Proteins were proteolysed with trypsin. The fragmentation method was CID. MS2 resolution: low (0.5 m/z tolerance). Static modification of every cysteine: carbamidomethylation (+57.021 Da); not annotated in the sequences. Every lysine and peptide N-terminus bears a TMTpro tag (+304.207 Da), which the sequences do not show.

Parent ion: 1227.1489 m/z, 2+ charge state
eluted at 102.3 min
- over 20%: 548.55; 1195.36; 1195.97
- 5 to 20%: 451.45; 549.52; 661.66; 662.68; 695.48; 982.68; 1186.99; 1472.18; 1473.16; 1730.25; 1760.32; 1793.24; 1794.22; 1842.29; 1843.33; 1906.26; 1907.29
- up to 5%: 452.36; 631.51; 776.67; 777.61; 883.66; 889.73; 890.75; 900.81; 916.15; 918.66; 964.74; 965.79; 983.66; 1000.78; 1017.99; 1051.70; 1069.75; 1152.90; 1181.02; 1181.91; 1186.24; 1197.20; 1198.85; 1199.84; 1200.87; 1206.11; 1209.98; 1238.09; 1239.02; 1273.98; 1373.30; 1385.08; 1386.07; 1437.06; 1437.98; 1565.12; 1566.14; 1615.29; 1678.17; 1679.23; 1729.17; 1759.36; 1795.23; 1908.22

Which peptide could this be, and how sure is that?
M[Oxidation]QDTSVSFGYQLDLPK
Probability: 99%

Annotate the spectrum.
- y1, 451.45
- y2, 548.55
- y2 iso1, 549.52
- y3, 661.66
- y3 iso1, 662.68
- b3, 695.48
- y4, 776.67
- y4 iso1, 777.61
- b5, 883.66
- y5, 889.73
- b6-H2O, 964.74
- b6-H2O iso1, 965.79
- b6, 982.68
- b6 iso1, 983.66
- y6-NH3, 1000.78
- b7-H2O, 1051.70
- b7, 1069.75
- b8-H2O, 1198.85
- y9, 1385.08
- y9 iso1, 1386.07
- b14, 1906.26
- b14 iso1, 1907.29

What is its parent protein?
Mitochondrial import receptor subunit TOM40 homolog (TOMM40, O96008), residues 294 to 309.

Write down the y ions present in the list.
y1, y2, y3, y4, y5 and y9.

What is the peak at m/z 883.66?
The peak at m/z 883.66 is the ion b5, which here means the first 5 residues (MQDTS), charge 1+.

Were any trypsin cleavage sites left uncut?
The peptide contains none.